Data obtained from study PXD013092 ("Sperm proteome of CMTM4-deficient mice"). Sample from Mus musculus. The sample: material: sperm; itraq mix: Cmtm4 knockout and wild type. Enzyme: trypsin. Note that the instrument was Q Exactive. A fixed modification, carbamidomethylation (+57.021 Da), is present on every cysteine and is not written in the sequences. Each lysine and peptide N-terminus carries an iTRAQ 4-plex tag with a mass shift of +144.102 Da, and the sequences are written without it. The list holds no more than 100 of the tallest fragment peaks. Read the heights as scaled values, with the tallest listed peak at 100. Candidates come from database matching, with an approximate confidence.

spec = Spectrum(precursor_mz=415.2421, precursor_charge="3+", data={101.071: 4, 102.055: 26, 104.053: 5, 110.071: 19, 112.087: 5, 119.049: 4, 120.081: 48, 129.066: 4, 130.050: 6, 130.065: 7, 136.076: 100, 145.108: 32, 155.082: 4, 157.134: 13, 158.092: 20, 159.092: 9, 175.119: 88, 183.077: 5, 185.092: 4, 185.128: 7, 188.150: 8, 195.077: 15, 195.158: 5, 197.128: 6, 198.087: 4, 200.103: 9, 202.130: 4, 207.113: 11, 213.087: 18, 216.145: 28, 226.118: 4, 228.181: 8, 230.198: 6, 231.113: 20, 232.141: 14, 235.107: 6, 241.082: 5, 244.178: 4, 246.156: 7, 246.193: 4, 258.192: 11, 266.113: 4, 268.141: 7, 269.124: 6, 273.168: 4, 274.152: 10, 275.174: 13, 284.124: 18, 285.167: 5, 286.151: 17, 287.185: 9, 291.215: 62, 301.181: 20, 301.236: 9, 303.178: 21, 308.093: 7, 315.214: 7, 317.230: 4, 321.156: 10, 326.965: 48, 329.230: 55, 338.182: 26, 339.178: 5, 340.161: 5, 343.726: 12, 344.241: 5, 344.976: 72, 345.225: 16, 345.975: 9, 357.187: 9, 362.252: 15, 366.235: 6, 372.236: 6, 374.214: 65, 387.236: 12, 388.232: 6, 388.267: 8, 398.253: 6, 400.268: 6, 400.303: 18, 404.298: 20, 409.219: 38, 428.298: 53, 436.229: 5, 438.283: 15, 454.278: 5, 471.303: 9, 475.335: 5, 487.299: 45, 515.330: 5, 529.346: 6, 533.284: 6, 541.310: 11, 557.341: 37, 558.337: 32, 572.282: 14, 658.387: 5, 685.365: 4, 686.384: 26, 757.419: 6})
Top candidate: ALVEEALAQR
Confidence in the match: 99%
Not ruled out: none
Formula: C51[13C]3H94N15[15N]O17; Calculated mass: 1242.7054 Da; Precursor mass error: -0.7 ppm; Bonds covered: 9 of 9; Precursor neutral mass: 1242.704 Da; Stretches of unproven order: none
Identified fragments:
mz,ion
101.071,imm Q
102.055,imm E
112.087,imm R-NH3
145.108,tag ion
158.092,y1-NH3
175.119,y1
188.150,a1
216.145,b1
285.167,y2-H2O
286.151,y2-NH3
301.236,a2
303.178,y2
329.230,b2
357.187,y3-NH3
374.214,y3
400.303,a3
428.298,b3
487.299,y4
529.346,a4
541.310,y5-NH3
557.341,b4
558.337,y5
658.387,a5
686.384,b5
757.419,b6